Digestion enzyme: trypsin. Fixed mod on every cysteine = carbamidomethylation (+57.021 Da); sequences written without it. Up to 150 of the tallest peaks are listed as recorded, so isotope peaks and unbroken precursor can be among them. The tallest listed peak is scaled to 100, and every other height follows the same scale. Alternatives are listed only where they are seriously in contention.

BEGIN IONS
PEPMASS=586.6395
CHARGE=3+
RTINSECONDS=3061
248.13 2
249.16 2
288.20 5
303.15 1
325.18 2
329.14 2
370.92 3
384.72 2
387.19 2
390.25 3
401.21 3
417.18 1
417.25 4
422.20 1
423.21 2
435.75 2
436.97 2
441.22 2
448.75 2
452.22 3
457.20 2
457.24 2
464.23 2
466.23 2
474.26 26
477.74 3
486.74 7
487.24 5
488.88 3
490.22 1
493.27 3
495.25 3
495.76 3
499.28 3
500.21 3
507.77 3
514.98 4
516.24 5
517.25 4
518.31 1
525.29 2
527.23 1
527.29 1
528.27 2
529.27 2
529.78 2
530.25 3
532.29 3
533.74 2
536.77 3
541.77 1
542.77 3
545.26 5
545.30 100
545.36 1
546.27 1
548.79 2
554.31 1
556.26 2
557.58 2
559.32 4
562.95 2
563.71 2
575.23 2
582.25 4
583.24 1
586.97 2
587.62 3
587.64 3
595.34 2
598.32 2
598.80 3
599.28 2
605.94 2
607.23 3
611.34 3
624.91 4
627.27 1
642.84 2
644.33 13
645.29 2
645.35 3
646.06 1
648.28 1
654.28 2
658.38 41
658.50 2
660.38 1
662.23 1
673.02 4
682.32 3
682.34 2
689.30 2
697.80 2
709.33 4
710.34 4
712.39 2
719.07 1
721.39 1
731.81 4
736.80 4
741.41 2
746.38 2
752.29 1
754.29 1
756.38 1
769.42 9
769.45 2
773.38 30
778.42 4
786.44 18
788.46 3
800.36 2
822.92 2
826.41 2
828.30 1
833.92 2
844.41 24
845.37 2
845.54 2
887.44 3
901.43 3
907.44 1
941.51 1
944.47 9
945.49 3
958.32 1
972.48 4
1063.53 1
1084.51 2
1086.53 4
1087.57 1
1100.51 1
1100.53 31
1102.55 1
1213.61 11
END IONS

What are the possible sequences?
- KPGFDVEAQQLAGELR: secure

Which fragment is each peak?
545.30 [y(5)] | 658.38 [y(6)] | 1100.53 [b(10)] | 773.38 [b(7)] | 474.26 [y(4)] | 844.41 [b(8)] | 786.44 [y(7)] | 644.33 [b(6)] | 1213.61 [b(11)] | 944.47 [a(9)] | 769.42 [y(7)-NH3] | 486.74 [b(9)^2+] | 487.24 [b(9)^2+ isotope] | 545.26 [b(5)] | 288.20 [y(2)] | 516.24 [internal PGFDV] | 972.48 [b(9)] | 417.25 [y(3)] | 477.74 [b(9)-H2O^2+] | 493.27 [y(9)^2+] | 598.80 [b(11)-NH3^2+] | 384.72 [y(7)-H2O^2+] | 329.14 [internal EAQ] | 387.19 [b(7)^2+] | 448.75 [y(8)-H2O^2+] | 548.79 [y(10)-H2O^2+] | 598.32 [y(11)-H2O^2+] | 826.41 [b(8)-H2O] | 457.24 [y(4)-NH3] | 642.84 [b(12)^2+] | 457.20 [internal EAQQ] | 528.27 [y(5)-NH3] | 541.77 [b(10)-H2O^2+] | 527.29 [y(5)-H2O] | 546.27 [b(5) isotope]

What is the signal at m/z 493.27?
mz=493.27; ion=y(9)^2+; description=the last 9 residues (AQQLAGELR), charge 2+

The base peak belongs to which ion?
m/z 545.30 is assigned as y(5), that is, the last 5 residues (AGELR), charge 1+.